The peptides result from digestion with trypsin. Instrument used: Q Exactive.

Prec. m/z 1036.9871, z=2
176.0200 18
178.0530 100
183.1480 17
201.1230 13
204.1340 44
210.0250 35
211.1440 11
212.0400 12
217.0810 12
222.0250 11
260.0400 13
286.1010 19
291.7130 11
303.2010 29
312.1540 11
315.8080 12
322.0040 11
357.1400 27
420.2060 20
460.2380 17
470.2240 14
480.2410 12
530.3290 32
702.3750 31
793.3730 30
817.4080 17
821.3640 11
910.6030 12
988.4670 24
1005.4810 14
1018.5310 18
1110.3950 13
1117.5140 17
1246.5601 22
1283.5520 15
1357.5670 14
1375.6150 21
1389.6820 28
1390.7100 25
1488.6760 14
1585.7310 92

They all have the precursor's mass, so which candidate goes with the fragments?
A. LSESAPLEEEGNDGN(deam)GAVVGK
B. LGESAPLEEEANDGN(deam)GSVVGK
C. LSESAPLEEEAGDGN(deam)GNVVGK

Select A (LSESAPLEEEGNDGN(deam)GAVVGK). Matched b and y ions by option: 13 for A, 2 for B and 10 for C.

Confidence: 98%
What each peak is:
1585.7310 y16
204.1340 y2
530.3290 y6
702.3750 y8
793.3730 y16^2
303.2010 y3
988.4670 y11
1246.5601 y13
1375.6150 y14
817.4080 y9
183.1480 PL-28 internal
1117.5140 y12
470.2240 b5-18
1488.6760 y15
1357.5670 y14-18
201.1230 b2
217.0810 SE internal
312.1540 b3-18
211.1440 PL internal